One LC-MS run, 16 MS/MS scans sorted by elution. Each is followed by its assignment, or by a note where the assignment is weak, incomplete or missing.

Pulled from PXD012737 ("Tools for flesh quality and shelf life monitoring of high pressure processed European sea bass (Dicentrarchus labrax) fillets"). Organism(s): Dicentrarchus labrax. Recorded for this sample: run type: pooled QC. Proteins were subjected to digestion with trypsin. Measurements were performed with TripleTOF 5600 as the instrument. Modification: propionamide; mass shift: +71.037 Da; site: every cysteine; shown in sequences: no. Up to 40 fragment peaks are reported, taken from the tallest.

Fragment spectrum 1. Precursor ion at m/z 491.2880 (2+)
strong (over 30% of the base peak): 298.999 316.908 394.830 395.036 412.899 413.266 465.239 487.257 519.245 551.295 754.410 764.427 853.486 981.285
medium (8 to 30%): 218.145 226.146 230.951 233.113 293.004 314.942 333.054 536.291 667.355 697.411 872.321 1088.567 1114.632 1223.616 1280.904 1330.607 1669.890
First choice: KVGPIGPDAK
Confidence in the match: probable, 85%
Fragment ions: b8 at 764.427 | y5 at 487.257 | y9 at 853.486 | y8 at 754.410

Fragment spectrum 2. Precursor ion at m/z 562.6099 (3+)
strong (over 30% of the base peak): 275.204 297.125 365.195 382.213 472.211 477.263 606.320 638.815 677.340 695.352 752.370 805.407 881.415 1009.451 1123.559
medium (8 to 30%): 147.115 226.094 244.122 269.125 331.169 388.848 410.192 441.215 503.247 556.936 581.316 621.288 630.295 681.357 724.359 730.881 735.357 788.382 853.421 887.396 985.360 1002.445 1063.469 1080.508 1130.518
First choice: unidentified

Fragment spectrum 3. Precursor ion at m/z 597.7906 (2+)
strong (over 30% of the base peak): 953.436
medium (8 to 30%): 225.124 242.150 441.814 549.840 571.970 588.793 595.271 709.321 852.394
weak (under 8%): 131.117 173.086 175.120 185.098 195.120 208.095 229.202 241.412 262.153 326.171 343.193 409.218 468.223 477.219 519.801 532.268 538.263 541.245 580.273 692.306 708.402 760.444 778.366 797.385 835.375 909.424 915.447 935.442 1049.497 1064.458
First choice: LQTENGEFTR
Confidence in the match: favoured, 65%
Fragment ions: y8 at 953.436 | y7 at 852.394 | b2 at 242.150 | p-H2O++ at 588.793 | b2-NH3 at 225.124 | y8-H2O++ at 468.223 | y9-NH3 at 1064.458 | y9++ at 541.245 | b3-NH3 at 326.171 | y1 at 175.120 | b3 at 343.193 | y8++ at 477.219

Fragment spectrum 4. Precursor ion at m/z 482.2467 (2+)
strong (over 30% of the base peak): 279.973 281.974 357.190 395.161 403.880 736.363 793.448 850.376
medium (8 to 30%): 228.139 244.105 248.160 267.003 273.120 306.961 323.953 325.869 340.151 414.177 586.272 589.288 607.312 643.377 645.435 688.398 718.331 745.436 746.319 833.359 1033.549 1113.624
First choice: not identified

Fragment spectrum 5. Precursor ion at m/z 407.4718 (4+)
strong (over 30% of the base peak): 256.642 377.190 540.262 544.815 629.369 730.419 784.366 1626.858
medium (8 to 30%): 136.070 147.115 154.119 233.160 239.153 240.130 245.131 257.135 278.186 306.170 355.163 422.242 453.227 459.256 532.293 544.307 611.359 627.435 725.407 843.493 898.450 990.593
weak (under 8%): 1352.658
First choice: no reliable match

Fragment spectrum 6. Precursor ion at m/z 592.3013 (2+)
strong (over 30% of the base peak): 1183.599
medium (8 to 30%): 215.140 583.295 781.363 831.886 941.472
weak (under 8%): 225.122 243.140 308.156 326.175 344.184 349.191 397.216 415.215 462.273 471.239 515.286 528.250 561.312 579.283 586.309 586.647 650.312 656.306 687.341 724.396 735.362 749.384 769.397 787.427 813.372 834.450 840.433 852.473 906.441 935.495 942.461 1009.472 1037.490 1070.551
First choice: unknown

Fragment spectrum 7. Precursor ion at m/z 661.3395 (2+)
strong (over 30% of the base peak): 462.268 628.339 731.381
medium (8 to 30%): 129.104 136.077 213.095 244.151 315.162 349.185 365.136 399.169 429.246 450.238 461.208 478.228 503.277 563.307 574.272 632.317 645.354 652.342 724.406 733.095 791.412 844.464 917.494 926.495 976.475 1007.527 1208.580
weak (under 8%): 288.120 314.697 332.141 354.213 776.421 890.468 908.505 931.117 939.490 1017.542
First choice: ISNYIVEMQPK
Confidence in the match: favoured, 65%
Fragment ions: y6 at 731.381 | y7 at 844.464 | imm Y at 136.077 | y5 at 632.317 | p-H2O++ at 652.342 | a4 at 450.238 | b4 at 478.228 | y10 at 1208.580 | y1-H2O at 129.104 | b3 at 315.162 | b4-NH3 at 461.208 | y8 at 1007.527 | y3-H2O at 354.213

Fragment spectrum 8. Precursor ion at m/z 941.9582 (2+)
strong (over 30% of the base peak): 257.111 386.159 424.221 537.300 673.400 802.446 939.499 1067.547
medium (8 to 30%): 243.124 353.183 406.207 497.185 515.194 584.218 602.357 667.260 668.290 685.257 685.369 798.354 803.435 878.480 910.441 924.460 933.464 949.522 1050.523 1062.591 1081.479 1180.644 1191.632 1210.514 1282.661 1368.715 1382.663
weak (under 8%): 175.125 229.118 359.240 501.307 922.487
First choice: no confident match

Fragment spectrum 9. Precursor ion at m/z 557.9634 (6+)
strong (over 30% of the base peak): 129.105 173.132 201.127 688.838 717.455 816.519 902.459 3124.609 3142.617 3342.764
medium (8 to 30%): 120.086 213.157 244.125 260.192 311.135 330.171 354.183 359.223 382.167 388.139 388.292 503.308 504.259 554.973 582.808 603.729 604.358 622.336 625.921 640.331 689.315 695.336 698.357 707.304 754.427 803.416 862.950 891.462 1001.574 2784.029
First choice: unassigned

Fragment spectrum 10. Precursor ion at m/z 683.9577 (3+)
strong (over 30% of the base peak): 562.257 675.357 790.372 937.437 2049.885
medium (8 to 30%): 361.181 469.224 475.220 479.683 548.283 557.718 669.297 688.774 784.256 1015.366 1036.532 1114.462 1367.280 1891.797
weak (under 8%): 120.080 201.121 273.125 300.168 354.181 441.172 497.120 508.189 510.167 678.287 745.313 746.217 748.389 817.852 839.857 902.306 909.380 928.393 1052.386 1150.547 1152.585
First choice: no reliable match

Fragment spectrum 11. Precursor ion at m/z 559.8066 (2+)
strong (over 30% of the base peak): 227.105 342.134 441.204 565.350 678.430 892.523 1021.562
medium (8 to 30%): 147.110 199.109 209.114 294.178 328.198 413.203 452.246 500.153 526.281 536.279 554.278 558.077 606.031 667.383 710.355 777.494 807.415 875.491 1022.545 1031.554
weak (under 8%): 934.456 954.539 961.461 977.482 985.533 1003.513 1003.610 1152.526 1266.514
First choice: none found

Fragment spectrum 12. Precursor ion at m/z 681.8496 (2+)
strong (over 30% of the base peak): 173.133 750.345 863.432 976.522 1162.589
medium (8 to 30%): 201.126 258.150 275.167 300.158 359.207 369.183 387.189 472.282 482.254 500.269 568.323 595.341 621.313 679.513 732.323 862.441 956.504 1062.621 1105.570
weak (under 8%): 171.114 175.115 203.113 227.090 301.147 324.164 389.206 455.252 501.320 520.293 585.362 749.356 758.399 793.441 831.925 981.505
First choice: SLGEQKEALMEK
Confidence in the match: uncertain, 50%
Fragment ions: y8 at 976.522 | y10 at 1162.589 | a2 at 173.133 | b2 at 201.126 | b4-H2O at 369.183 | y9 at 1105.570 | internal LGE at 300.158 | b9 at 956.504 | b3 at 258.150 | b4 at 387.189 | y4 at 520.293

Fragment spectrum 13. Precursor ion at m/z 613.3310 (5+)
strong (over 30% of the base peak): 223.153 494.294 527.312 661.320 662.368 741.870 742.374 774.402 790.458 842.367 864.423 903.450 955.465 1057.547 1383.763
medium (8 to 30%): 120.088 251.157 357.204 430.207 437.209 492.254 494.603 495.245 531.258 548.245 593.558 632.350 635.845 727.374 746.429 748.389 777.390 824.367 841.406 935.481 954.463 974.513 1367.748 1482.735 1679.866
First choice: unidentified

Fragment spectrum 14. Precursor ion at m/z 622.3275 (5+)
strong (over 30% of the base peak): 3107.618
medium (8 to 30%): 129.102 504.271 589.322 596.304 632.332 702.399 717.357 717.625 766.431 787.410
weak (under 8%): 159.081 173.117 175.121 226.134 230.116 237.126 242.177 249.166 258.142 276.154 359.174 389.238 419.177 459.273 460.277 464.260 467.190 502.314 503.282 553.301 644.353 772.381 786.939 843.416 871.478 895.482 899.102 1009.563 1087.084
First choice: not identified

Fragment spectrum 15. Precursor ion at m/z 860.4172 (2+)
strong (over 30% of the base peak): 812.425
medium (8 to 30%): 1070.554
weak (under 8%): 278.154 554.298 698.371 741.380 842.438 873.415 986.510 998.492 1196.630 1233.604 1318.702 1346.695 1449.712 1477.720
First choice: none found

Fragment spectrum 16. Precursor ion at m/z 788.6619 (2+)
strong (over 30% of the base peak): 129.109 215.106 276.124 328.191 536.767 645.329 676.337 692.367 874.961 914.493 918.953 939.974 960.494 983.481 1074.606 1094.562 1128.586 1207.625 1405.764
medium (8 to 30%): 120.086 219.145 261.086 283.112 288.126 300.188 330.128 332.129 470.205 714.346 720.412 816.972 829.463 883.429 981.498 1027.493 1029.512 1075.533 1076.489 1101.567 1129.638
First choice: not identified